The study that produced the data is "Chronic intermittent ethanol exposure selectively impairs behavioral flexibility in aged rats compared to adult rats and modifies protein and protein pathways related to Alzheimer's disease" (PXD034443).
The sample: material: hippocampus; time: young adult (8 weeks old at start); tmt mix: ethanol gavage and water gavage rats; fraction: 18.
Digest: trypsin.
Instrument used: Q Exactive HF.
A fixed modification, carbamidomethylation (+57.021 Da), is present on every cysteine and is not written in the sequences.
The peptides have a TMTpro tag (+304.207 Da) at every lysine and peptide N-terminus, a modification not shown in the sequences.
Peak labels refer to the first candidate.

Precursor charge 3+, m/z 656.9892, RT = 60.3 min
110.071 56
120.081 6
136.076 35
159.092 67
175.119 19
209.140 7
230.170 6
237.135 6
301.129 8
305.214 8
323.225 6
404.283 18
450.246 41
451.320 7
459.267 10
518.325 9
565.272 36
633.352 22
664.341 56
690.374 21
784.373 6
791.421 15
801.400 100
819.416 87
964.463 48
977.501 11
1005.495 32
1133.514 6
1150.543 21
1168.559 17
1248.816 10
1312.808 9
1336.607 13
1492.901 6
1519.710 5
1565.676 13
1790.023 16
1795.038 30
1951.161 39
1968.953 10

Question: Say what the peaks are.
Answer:
| m/z | ion |
|---|---|
| 801.40 | y6 |
| 819.42 | b5 |
| 159.09 | immonium W |
| 110.07 | immonium H |
| 664.34 | y5 |
| 964.46 | y7 |
| 450.25 | y3 |
| 565.27 | y4 |
| 136.08 | immonium Y |
| 1005.50 | b6 |
| 633.35 | b3 |
| 690.37 | b4 |
| 1150.54 | y8 |
| 175.12 | y1 |
| 404.28 | b1 |
| 1168.56 | b7 |
| 791.42 | a5 |
| 1565.68 | y12 |
| 1336.61 | y10 |
| 977.50 | a6 |
| 1968.95 | prec |
| 518.33 | b2 |
| 305.21 | tag ion |
| 301.13 | internal-YH |
| 209.14 | internal-HV-CO |
| 784.37 | y6-NH3 |
| 237.14 | internal-HV |
| 120.08 | immonium F |
| 1133.51 | y8-NH3 |
| 1519.71 | b10 |

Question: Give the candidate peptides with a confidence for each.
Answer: VNDGEWYHVDFQR [confident]

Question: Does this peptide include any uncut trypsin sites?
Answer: None were missed.